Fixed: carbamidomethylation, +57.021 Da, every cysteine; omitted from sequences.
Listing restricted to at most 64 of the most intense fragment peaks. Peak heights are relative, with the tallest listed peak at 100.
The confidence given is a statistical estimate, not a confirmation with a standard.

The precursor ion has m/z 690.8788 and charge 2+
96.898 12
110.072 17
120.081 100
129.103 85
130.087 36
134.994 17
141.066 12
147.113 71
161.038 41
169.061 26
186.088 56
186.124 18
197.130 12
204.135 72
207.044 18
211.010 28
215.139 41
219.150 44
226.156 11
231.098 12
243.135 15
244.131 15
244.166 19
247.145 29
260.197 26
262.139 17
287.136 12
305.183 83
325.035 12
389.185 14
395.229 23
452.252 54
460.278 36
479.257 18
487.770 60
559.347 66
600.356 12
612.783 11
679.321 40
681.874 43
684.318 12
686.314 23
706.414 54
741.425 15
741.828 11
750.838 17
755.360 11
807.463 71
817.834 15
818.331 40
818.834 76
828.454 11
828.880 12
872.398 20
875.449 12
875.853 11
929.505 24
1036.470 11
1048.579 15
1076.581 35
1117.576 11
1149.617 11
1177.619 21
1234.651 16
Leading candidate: LSVRGEVSTFTGK
Conf.: confident
Chemical formula: C60H101N17O20; Bonds covered: 6 of 12; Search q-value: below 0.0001; Taxon: Mus musculus; Order taken from the database: L1-V7
Peaks accounted for: y1 (147.11), y2 (204.14), y3 (305.18), y4 (452.25), b7 (741.43), b8 (828.45), b9 (929.51), b10 (1076.58), b11 (1177.62), b12 (1234.65), y1-H2O (129.10), y1-NH3 (130.09), y2-H2O (186.12), a10 (1048.58), precursor-H2O^2 (681.87), imm. F (120.08)

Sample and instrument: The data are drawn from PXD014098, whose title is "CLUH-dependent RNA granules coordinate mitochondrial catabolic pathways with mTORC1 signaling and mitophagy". Species: Mus musculus. Recorded for this sample: material: primary hepatocytes; genotype: liver-specific Cluh knockout. Protease: trypsin. For these measurements the instrument was Q Exactive and fragmentation was done by HCD.